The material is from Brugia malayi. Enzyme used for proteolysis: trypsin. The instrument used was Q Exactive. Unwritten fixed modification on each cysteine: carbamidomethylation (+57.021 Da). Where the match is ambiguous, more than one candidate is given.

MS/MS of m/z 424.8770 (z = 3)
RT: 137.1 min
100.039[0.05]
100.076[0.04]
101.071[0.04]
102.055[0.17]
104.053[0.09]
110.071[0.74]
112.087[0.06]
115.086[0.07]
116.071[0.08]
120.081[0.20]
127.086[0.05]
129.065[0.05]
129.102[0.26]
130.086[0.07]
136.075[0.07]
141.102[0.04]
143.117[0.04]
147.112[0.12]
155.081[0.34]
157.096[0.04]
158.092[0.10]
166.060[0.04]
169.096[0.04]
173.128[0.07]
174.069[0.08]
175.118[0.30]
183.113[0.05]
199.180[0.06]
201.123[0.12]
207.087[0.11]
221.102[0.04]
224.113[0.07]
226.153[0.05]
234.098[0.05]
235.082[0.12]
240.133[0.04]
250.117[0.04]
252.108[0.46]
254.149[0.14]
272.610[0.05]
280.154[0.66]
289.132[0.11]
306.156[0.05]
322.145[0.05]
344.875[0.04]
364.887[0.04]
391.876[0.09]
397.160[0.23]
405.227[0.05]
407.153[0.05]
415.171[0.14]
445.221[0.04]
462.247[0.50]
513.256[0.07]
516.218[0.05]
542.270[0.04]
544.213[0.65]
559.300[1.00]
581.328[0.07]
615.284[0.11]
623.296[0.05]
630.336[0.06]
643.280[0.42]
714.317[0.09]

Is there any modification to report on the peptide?
No, there is none to report.

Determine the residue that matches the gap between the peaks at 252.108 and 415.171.
Difference 163.063, in line with tyrosine (Y) (residue mass 163.063).

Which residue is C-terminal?
R (arginine).

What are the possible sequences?
  HNYEVAPGVMR (99%)

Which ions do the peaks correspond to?
y1 175.12
y2 306.16
y3 405.23
y4 462.25
y5 559.30
y5^2 280.15
y6 630.34
b2 252.11
b3 415.17
b4 544.21
b4^2 272.61
b5 643.28
b5^2 322.15
b6 714.32
y1-NH3 158.09
y2-NH3 289.13
y4-NH3 445.22
y5-NH3 542.27
b2-H2O 234.10
b2-NH3 235.08
b3-H2O 397.16
a2 224.11
a4 516.22
a5 615.28
internal PG-CO 127.09
internal GV-CO 129.10
internal AP-CO 141.10
internal PG 155.08
internal GV 157.10
internal AP 169.10
internal PGV 254.15
internal NYE 407.15
imm(E) 102.06
imm(M) 104.05
imm(H) 110.07
imm(R-NH3) 112.09
imm(Y) 136.08